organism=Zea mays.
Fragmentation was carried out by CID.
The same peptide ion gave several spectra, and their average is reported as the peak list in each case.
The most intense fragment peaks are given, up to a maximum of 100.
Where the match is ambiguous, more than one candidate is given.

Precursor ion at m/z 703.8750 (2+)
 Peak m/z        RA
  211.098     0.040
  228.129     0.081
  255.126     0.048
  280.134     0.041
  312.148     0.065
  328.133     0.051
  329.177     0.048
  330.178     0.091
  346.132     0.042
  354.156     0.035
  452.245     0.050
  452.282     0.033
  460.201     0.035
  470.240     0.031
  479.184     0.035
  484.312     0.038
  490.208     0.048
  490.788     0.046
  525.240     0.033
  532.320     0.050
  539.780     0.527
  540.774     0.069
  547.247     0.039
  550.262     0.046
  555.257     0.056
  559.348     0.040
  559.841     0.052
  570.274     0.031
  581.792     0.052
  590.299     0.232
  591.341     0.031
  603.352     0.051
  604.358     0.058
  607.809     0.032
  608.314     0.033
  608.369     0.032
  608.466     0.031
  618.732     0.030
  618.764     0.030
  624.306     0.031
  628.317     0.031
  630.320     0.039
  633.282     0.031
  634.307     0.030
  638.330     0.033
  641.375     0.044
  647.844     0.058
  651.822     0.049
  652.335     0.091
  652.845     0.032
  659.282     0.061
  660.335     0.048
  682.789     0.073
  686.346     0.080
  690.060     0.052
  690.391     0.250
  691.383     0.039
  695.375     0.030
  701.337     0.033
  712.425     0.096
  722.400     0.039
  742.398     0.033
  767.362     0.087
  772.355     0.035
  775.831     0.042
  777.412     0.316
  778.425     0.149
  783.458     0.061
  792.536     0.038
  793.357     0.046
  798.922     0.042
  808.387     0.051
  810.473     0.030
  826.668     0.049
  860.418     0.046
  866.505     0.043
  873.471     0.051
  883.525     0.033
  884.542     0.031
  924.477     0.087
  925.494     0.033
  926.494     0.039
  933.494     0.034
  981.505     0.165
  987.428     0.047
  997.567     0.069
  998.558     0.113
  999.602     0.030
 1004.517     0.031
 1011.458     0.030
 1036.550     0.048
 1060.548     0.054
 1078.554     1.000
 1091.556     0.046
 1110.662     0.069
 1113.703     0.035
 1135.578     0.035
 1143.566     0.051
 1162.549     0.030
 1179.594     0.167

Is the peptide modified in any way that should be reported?
None.

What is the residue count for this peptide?
Its length is 13 residues.

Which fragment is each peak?
mz,ion
532.32,y4
603.35,y5 +A
690.39,y6 +S
777.41,y7 +S
924.48,y8 +F
981.51,y9 +G
1078.55,y10 +P
539.78,y10++
1179.59,y11 +T
590.30,y11++
228.13,b2 +NL
329.18,b3 +T
630.32,b6 +PGF
1135.58,b11
1060.55,y10-H2O
1162.55,y11-NH3
581.79,y11-NH3++
638.33,y12-NH3++
312.15,b3-NH3
547.25,int(PGFSSA)
691.38,y6 13C
778.43,y7 13C
925.49,y8 13C
926.49,y8 13C2

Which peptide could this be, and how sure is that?
NLTPGFSSALFPR (near certain)

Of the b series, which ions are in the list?
b2, b3, b6 and b11.

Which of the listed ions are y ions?
y4, y5, y6, y7, y8, y9, y10 and y11.

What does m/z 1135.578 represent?
What appears at m/z 1135.578 is b11, namely the first 11 residues (NLTPGFSSALF), charge 1+.